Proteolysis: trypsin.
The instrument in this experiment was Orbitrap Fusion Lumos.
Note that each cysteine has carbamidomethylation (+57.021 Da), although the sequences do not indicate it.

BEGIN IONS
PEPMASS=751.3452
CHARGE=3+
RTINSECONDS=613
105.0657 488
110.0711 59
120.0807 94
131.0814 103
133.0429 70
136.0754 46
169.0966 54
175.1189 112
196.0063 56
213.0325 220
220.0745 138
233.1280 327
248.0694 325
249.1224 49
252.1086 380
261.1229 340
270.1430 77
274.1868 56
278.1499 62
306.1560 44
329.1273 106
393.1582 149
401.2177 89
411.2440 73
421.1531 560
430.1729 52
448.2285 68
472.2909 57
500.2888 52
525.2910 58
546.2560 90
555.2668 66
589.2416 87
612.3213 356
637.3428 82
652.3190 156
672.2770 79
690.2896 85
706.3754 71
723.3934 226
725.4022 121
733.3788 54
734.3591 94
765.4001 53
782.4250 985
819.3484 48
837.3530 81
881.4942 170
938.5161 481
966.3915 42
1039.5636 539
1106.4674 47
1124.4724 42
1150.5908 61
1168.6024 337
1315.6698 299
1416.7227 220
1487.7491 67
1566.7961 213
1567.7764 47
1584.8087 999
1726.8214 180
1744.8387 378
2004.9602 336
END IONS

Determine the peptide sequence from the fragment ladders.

At charge 3+, a precursor m/z of 751.3452 gives a neutral mass of 2251.014 Da.

y ladder, starting at 19.018 for water plus a proton, read from the C-terminus:
y1 175.1189: +156.1011 = R
y2 274.1868: +99.0679 = V
y3 411.2440: +137.0572 = H
y4 525.2910: +114.0470 = N
y5 612.3213: +87.0303 = S
y6 725.4022: +113.0809 = L/I
y7 782.4250: +57.0228 = G
y8 881.4942: +99.0692 = V
y9 938.5161: +57.0219 = G
y10 1039.5636: +101.0475 = T
y11 1168.6024: +129.0388 = E
y12 1315.6698: +147.0674 = F
y13 1416.7227: +101.0529 = T
y14 1487.7491: +71.0264 = A
y15 1584.8087: +97.0596 = P
y16 1744.8387: +160.0300 = C(+57.02)
y18 2004.9602: +260.1215 = a gap that may be L/I + M(+15.99), or P + Y (this step gives no order)
From: last y ion; to: whole peptide (MH+); difference: 247.06 = a gap that may be C(+57.02) + S (this step gives no order)

From these steps alone: {247.06}{260.1215}CPATFETGVGLSNHVR. Each L may be isoleucine.

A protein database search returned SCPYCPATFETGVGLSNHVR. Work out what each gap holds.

- SC(cam): calculated 247.063, observed 247.06
- PY: calculated 260.116, observed 260.1215
Its calculated mass is 2251.015 Da, and the precursor gives 2251.014.

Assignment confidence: 0.99
Ion assignments:
110.0711 immonium H
120.0807 immonium F
133.0429 immonium C(cam)
136.0754 immonium Y
169.0966 internal PA
175.1189 y1
220.0745 a2
233.1280 internal PY-CO
248.0694 b2
249.1224 internal TF
252.1086 internal NH
261.1229 internal PY
270.1430 internal PAT
274.1868 y2
329.1273 internal CPA
411.2440 y3
421.1531 internal CPY
430.1729 internal CPAT
525.2910 y4
546.2560 internal PATFE
589.2416 internal PYCPA
612.3213 y5
690.2896 internal PYCPAT
725.4022 y6
765.4001 y7-NH3
782.4250 y7
881.4942 y8
938.5161 y9
1039.5636 y10
1150.5908 y11-H2O
1168.6024 y11
1315.6698 y12
1416.7227 y13
1487.7491 y14
1566.7961 y15-H2O
1567.7764 y15-NH3
1584.8087 y15
1726.8214 y16-H2O
1744.8387 y16
2004.9602 y18